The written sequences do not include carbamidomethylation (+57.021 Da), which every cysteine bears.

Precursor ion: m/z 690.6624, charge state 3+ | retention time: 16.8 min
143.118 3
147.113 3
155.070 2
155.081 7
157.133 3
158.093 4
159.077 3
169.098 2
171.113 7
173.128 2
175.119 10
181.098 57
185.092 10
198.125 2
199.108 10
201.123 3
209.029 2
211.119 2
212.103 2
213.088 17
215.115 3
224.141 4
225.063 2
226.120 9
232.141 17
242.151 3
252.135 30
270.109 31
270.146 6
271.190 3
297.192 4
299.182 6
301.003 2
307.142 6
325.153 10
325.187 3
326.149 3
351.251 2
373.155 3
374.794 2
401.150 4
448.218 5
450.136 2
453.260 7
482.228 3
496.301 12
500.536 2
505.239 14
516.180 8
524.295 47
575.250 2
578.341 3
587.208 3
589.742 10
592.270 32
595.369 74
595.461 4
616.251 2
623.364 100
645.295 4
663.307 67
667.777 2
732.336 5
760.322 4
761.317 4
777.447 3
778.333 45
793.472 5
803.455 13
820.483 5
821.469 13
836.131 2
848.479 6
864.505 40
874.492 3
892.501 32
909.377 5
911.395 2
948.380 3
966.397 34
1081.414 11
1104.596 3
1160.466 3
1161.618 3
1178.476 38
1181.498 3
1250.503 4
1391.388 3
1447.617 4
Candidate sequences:
- RAAPGAVPTAPDGMN[Deamidated]ASGSEGR, 99%
PTMs: deamidation on N15 | Formula: C83H136N28O32S | Monoisotopic mass: 2068.9596 Da | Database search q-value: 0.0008 | Protein: Peptidoglycan-associated protein (pal, A0A0K2GHI3) | Taxon: Nitrospira moscoviensis | Observed mass: 2068.965 Da
Fragment matches: 175.12 [y1]; 232.14 [y2]; 181.10 [y3^2]; 448.22 [y4]; 505.24 [y5]; 592.27 [y6]; 663.31 [y7]; 778.33 [y8]; 909.38 [y9]; 966.40 [y10]; 1081.41 [y11]; 1178.48 [y12]; 589.74 [y12^2]; 1447.62 [y15]; 299.18 [b3]; 453.26 [b5]; 524.30 [b6]; 623.36 [b7]; 821.47 [b9]; 892.50 [b10]; 158.09 [y1-NH3]; 215.12 [y2-NH3]; 575.25 [y6-NH3]; 645.30 [y7-H2O]; 760.32 [y8-H2O]; 948.38 [y10-H2O]; 1160.47 [y12-H2O]; 616.25 [y13-H2O^2]; 211.12 [b2-NH3]; 803.46 [b9-H2O]; 874.49 [b10-H2O]; 271.19 [a3]; 496.30 [a6]; 595.37 [a7]; 793.47 [a9]; 864.51 [a10]; 143.12 [int. AV-CO]; 155.08 [int. PG]; 159.08 [int. AS]; 169.10 [int. AP]; 171.11 [int. AV]; 185.09 [int. PD-CO]; 199.11 [int. PT]; 213.09 [int. PD]; 226.12 [int. APG]; 252.14 [int. PTA-H2O]; 270.11 [int. PDG]; 270.15 [int. PTA]; 325.19 [int. PGAV]; 401.15 [int. PDGM]; 482.23 [int. PTAPD]; 516.18 [int. PDGMN[Deamidated]]

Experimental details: The sample under study is from Nitrospira moscoviensis. The proteins underwent trypsin digestion. The instrument used was Q Exactive.